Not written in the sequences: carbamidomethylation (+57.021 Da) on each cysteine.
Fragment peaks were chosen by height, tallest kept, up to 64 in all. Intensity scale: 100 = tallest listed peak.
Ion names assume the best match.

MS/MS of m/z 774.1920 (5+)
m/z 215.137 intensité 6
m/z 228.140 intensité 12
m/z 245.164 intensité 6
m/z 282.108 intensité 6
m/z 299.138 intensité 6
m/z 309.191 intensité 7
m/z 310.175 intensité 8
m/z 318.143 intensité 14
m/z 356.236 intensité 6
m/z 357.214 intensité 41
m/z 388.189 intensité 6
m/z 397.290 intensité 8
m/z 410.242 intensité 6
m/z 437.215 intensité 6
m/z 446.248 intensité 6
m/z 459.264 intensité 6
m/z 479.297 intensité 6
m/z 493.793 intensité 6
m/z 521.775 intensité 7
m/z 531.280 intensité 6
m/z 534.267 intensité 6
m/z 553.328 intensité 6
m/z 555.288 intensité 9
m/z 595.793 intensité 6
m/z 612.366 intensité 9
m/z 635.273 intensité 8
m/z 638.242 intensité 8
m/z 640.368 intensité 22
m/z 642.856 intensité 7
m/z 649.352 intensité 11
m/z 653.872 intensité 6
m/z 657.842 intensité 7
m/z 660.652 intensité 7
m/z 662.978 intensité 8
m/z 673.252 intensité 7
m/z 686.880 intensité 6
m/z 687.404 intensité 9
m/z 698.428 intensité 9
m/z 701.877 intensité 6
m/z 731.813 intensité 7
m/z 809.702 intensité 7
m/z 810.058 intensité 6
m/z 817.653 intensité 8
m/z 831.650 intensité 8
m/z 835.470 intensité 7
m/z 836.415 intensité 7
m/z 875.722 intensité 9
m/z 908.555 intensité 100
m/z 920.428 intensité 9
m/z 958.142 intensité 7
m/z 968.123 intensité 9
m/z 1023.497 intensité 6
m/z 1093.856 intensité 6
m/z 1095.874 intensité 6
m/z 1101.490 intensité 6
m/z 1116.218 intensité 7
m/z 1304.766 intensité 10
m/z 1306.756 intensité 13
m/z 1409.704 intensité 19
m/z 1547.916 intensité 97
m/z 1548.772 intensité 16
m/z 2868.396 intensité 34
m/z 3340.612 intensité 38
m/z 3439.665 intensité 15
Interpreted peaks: y30 at 3340.612 | y25 at 2868.396 | y12 at 1409.704 | y31 at 3439.665 | y5 at 649.352 | y2 at 310.175 | y9-H2O^2 at 521.775 | b4-H2O at 410.242 | y27^3 at 1023.497
Peptide: NVTIVGSQTVLLTDTKPDHGEHDPHDEGPKPLEYK
Certainty: 60%
Also possible: none

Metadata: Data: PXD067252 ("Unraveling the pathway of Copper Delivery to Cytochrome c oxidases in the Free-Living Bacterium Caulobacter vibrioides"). Origin (species): Caulobacter vibrioides NA1000. The sample: strain: NA1000; material: whole cells. Digestion of the proteins employed trypsin. The experiment used timsTOF Pro as its mass spectrometer.